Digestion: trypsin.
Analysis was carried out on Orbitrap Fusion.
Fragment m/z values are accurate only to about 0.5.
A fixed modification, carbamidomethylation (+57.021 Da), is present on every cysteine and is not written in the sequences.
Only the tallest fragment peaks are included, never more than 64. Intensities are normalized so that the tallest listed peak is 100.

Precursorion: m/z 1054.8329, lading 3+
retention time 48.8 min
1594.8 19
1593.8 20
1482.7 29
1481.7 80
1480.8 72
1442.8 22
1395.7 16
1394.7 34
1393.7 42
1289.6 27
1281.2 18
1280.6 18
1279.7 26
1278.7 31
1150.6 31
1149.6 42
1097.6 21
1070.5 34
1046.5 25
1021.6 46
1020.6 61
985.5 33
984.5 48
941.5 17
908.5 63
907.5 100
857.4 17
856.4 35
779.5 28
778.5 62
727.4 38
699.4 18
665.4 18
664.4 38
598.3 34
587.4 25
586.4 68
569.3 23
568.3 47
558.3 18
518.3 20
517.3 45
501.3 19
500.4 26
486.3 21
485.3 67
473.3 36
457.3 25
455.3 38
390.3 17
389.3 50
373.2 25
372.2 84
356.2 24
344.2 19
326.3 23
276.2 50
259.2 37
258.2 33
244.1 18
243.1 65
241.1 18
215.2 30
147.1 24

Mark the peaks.
y1 147.1, a2 215.2, b2 243.1, y4²⁺ or y2-NH3 259.2, y2 276.2, a3 344.2, b3 372.2, b3 iso1 373.2, y3 389.3, y3 iso1 390.3, a4 457.3, b4 485.3, b4 iso1 486.3, y4-NH3 500.4, y4 517.3, y4 iso1 518.3, a5 558.3, b5-H2O 568.3, b5-H2O iso1 569.3, b5 586.4, b5 iso1 587.4, y5 664.4, y6 778.5, y6 iso1 779.5, y7 907.5, y7 iso1 908.5, b8 941.5, y8 1020.6, y8 iso1 1021.6, b9 1070.5, y9 1149.6, y9 iso1 1150.6, y10 1278.7, y10 iso1 1279.7, y11 1393.7, y11 iso1 1394.7, y12 1480.8, y12 iso1 1481.7, y13 1593.8, y13 iso1 1594.8

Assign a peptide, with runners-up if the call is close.
#1 IEELTPEEELEEQLSDEEIENFQIEK (0.99)

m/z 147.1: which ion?
Ion y1 is the peak at m/z 147.1: the last residue (K), charge 1+.